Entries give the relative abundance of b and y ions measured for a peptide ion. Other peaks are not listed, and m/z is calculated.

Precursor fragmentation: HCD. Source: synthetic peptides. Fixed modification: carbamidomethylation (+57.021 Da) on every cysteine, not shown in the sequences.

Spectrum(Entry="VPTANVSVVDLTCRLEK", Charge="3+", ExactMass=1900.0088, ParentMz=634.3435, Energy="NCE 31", peaks={147.113: (448, "y1"), 197.128: (557, "b2"), 276.155: (105, "y2"), 298.176: (104, "b3"), 353.189: (53, "y5++"), 369.213: (93, "b4"), 389.239: (34, "y3"), 403.713: (66, "y6++"), 460.255: (272, "y7++"), 483.256: (264, "b5"), 517.769: (92, "y8++"), 545.341: (56, "y4"), 567.303: (225, "y9++"), 582.325: (92, "b6"), 616.837: (55, "y10++"), 660.353: (387, "y11++"), 669.357: (152, "b7"), 705.371: (282, "y5"), 709.887: (217, "y12++"), 756.896: (27, "b14++"), 766.909: (216, "y13++"), 768.425: (164, "b8"), 802.427: (709, "y14++"), 806.419: (547, "y6"), 813.438: (26, "b15++"), 852.951: (999, "y15++"), 877.959: (49, "b16++"), 901.477: (422, "y16++"), 919.503: (296, "y7"), 982.520: (103, "b10"), 1034.530: (599, "y8"), 1095.604: (3, "b11"), 1133.598: (339, "y9"), 1196.652: (10, "b12"), 1232.667: (156, "y10"), 1319.699: (278, "y11"), 1418.767: (31, "y12"), 1532.810: (29, "y13"), 1603.847: (4, "y14")})

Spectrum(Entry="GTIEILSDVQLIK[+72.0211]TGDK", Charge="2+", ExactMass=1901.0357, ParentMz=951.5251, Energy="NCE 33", peaks={147.113: (62, "y1"), 159.076: (92, "b2"), 262.140: (40, "y2"), 272.160: (229, "b3"), 319.161: (203, "y3"), 401.203: (643, "b4"), 420.209: (455, "y4"), 514.287: (277, "b5"), 620.325: (927, "y5"), 627.371: (63, "b6"), 638.343: (42, "y11++"), 714.403: (15, "b7"), 733.409: (398, "y6"), 751.427: (21, "y13++"), 829.430: (18, "b8"), 846.493: (307, "y7"), 928.499: (26, "b9"), 974.552: (296, "y8"), 1056.557: (16, "b10"), 1073.620: (265, "y9"), 1169.641: (18, "b11"), 1188.647: (356, "y10"), 1275.679: (999, "y11"), 1388.763: (793, "y12"), 1501.847: (239, "y13"), 1630.890: (89, "y14")})

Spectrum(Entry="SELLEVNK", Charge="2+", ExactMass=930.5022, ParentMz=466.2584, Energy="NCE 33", peaks={147.113: (265, "y1"), 217.082: (999, "b2"), 261.156: (555, "y2"), 301.679: (19, "y5++"), 330.166: (165, "b3"), 360.224: (357, "y3"), 489.267: (414, "y4"), 572.293: (21, "b5"), 602.351: (498, "y5"), 715.435: (580, "y6"), 844.477: (32, "y7")})